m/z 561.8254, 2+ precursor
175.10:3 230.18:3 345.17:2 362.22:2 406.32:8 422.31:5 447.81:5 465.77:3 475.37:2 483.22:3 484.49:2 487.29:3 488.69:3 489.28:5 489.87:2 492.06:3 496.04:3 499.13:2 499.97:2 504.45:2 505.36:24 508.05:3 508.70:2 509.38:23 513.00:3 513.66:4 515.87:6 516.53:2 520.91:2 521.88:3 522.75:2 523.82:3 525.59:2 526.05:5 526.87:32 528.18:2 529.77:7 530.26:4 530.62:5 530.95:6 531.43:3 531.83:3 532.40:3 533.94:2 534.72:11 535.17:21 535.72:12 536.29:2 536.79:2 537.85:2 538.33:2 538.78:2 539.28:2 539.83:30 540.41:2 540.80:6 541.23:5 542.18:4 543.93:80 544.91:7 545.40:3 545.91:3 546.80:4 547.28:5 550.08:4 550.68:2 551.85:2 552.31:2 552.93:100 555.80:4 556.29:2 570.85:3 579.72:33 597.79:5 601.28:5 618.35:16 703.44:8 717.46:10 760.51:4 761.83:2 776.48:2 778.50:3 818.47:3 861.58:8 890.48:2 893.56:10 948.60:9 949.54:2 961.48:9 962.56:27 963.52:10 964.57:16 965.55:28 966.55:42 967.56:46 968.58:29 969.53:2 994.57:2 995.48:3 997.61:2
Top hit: [TMTpro]-TVPTGTSR
Reliability: 0.98
PTMs: a TMTpro tag on the N-terminus
Chemical formula: C41[13C]7H84N12[15N]2O16
Theoretical neutral mass: 1121.6365 Da
Share of listed intensity explained: 22%
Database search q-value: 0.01
From protein: Enoyl-CoA hydratase (KY5_1887c, A0A291Q5Y6)
Protein positions: 176-183
Measured neutral mass: 1121.636 Da
Residues the ladder does not order: P3-T4
Fragment matches:
* 175.10 = y1
* 618.35 = y6
* 717.46 = y7
* 406.32 = b1
* 505.36 = b2
* 703.44 = b4
* 760.51 = b5
* 861.58 = b6
* 948.60 = b7
* 487.29 = b2-H2O
* 552.93 = prec-H2O 2+
* 949.54 = b7 iso1

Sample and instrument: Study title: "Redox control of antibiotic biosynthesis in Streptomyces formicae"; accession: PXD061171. Biological source: Streptomyces formicae. Sample details: material: whole-cell biomass; medium: SFM agar; time: 5 days growth. Peptides were generated by digestion with trypsin. The measurements used Orbitrap Eclipse as the mass spectrometer and CID for fragmentation. Fragments were measured at unit resolution, so match them within 0.5 m/z.